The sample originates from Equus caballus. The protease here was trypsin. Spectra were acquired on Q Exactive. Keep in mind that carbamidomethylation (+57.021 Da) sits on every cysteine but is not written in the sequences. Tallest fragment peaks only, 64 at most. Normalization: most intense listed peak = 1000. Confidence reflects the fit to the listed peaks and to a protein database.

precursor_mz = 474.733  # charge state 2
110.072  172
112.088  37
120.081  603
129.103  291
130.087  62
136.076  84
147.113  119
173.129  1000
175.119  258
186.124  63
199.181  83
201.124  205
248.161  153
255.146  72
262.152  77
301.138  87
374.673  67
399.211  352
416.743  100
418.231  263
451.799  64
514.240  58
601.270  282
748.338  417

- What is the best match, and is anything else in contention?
  SLFSDHSR
Reliability: 0.99

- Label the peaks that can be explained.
  y1+ 175.12, y2+ 262.15, y3+ 399.21, y4+ 514.24, y5+ 601.27, y5++ 301.14, y6+ 748.34, y6++ 374.67, b2+ 201.12, a2+ 173.13, immonium H 110.07, immonium R-NH3 112.09, immonium F 120.08

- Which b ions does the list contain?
  b2.

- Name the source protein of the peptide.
  Histamine N-methyltransferase (HNMT, F7ATK9), residues 7 to 14.

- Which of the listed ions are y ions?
  y1, y2, y3, y4, y5 and y6.